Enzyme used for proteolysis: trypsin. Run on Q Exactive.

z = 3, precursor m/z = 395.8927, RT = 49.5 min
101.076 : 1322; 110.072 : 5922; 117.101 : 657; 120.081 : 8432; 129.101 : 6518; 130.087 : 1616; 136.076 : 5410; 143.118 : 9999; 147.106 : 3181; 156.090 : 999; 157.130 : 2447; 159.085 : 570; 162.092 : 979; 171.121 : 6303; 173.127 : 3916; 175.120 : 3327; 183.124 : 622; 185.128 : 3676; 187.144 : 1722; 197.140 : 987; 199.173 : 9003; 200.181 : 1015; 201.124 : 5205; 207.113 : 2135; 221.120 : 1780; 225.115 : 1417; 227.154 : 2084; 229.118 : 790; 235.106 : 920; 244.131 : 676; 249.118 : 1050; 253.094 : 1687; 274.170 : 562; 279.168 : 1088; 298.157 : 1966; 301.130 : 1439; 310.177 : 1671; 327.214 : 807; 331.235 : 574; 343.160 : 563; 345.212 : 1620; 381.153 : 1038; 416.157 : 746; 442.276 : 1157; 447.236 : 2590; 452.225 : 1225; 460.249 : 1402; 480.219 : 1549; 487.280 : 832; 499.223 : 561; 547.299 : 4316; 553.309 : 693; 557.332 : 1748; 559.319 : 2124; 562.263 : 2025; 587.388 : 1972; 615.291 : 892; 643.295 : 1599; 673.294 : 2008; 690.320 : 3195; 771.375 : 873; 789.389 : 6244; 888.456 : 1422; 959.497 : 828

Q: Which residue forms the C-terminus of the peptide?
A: It is lysine (K).

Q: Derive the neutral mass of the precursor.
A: Using (m/z − 1.00728) × 3, the mass is 1184.656 Da.

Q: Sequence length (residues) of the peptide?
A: It has 10 residues.

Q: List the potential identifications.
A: IIAVVQDHYK (0.99)

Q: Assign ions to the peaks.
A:
  310.177 y2
  447.236 y3
  562.263 y4
  690.320 y5
  789.389 y6
  888.456 y7
  959.497 y8
  129.101 y1-H2O
  130.087 y1-NH3
  673.294 y5-NH3
  771.375 y6-H2O
  343.160 int VQD
  381.153 int QDH
  416.157 int DHY
  480.219 int VQDH
  110.072 H immonium
  136.076 Y immonium

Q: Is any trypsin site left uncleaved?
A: No.

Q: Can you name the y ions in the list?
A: y2, y3, y4, y5, y6, y7 and y8.

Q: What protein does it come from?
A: LEM domain-containing protein 2 (LEMD2, A0A8V1AFN1), residues 630 to 639.

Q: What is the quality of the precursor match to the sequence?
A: The m/z calculates to 395.8924, so the error is +0.8 ppm.